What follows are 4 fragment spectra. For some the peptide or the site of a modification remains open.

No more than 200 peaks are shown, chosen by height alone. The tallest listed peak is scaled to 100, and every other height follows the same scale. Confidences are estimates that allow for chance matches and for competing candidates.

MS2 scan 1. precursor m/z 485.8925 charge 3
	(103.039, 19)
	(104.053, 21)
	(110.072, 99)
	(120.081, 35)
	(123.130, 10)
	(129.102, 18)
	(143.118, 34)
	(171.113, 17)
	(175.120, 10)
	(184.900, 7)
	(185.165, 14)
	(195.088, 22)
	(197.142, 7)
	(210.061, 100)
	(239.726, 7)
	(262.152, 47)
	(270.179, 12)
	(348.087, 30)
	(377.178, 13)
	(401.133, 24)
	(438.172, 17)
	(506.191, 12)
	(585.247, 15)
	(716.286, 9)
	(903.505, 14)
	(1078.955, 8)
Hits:
- KEGM(ox)DFENRGTR, probability 0.50
Fragment ions: 104.05 = immonium M, 120.08 = immonium F, 175.12 = y1

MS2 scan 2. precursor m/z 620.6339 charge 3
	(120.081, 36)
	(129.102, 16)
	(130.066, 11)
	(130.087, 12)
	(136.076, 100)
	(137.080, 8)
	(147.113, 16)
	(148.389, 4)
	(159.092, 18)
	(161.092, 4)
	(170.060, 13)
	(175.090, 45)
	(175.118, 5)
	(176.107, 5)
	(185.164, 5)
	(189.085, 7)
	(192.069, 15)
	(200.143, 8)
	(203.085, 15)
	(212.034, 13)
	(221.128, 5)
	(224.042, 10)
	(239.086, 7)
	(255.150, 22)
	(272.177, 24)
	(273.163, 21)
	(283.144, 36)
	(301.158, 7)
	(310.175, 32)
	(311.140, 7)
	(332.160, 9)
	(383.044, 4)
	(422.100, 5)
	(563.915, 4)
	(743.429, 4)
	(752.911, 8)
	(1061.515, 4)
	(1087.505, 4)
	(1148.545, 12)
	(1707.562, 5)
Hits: none found

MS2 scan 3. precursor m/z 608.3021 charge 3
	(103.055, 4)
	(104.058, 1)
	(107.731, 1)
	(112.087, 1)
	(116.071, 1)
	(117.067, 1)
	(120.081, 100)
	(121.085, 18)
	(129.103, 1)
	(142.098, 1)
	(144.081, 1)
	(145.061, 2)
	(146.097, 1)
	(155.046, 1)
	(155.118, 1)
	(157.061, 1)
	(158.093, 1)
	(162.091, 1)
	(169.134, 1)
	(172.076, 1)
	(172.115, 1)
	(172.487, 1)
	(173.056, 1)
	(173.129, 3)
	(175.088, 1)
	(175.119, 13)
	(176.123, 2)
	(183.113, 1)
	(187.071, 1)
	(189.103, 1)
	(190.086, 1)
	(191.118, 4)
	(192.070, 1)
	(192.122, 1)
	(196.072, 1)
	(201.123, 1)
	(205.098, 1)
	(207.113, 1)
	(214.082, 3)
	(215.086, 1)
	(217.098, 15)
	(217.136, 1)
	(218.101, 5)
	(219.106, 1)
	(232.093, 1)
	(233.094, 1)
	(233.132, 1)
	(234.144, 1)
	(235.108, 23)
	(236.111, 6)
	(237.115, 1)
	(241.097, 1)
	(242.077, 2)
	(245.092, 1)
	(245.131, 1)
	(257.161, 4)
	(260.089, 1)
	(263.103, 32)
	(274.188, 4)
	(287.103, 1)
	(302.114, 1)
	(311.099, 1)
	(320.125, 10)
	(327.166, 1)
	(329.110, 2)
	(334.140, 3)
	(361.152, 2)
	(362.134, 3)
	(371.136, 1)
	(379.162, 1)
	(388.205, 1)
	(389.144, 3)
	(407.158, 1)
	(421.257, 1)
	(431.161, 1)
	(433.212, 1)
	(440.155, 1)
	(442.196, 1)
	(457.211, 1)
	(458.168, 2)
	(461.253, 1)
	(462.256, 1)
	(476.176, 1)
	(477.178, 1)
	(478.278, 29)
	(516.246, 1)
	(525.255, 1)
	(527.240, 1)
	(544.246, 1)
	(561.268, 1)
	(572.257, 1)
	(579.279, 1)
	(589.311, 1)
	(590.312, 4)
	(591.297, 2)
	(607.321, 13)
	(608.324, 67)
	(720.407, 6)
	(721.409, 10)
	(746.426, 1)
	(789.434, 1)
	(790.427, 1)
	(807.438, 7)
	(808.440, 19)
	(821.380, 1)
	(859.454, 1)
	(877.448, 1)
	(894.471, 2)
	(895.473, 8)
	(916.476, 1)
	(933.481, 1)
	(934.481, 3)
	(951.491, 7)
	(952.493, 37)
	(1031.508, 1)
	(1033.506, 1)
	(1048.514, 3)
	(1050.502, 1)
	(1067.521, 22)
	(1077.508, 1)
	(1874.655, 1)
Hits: no reliable match

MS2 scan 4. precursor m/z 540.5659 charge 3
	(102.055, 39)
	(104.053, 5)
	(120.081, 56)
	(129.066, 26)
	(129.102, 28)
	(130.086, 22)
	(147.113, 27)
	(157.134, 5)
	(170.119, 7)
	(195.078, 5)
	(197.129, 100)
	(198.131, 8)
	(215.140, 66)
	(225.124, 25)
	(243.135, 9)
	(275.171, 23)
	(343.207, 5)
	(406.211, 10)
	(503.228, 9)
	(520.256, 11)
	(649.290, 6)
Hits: unknown

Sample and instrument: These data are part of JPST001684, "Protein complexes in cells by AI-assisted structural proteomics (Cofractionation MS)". The sample originates from Bacillus subtilis subsp. subtilis str. 168. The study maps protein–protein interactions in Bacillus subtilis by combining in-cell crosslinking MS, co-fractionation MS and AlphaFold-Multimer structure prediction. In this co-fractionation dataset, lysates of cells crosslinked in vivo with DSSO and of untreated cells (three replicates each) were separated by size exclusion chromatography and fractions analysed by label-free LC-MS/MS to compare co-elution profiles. Proteins were proteolysed with trypsin. Acquisition instrument: Q Exactive.